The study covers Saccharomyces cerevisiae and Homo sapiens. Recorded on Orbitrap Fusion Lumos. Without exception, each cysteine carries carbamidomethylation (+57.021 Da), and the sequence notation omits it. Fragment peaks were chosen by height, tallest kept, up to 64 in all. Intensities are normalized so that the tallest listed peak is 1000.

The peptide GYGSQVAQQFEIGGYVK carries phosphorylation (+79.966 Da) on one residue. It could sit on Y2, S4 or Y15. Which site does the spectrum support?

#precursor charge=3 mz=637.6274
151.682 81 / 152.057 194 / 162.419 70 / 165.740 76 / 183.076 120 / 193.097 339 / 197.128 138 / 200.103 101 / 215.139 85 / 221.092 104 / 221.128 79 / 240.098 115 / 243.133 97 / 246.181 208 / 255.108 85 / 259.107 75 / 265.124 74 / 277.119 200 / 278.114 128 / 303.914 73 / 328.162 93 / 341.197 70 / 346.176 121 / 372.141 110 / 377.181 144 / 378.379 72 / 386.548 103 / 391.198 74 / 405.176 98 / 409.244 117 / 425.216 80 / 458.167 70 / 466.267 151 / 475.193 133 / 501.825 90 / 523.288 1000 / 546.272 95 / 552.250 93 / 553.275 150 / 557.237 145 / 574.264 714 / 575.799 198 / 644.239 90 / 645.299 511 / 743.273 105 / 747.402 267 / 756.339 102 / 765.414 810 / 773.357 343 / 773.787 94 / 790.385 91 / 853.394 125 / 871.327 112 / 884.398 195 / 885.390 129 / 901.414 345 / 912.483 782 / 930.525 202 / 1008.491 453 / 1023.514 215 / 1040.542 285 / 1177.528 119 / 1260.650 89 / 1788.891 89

On the basis of b2 at 221.092 and b3 at 278.114, the site that fits is S4, not Y2. A modification at S4 accounts for y5 at 523.288, y7 at 765.414 and y8 at 912.483, whereas one at Y15 does not. Site assignment: S4 (GYGS(ph)QVAQQFEIGGYVK).

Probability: 0.99
Explained peaks: a2 193.097, int(AQ) 200.103, int(EI-28) 215.139, b2 221.092, int(EI) 243.133, y2 246.181, int(FE-18) 259.107, int(FE) 277.119, b3 278.114, int(AQQ) 328.162, int(GGYV) 377.181, int(IGGY) 391.198, int(QFE) 405.176, y3 409.244, y4 466.267, b5-98 475.193, y5 523.288, b6-98 574.264, y10-18(2+) 575.799, b7-98 645.299, b7 743.273, y7-18 747.402, y7 765.414, b8-98 773.357, b8 871.327, b9-98 901.414, y8 912.483, y9-17 1023.514, y9 1040.542, b11-98 1177.528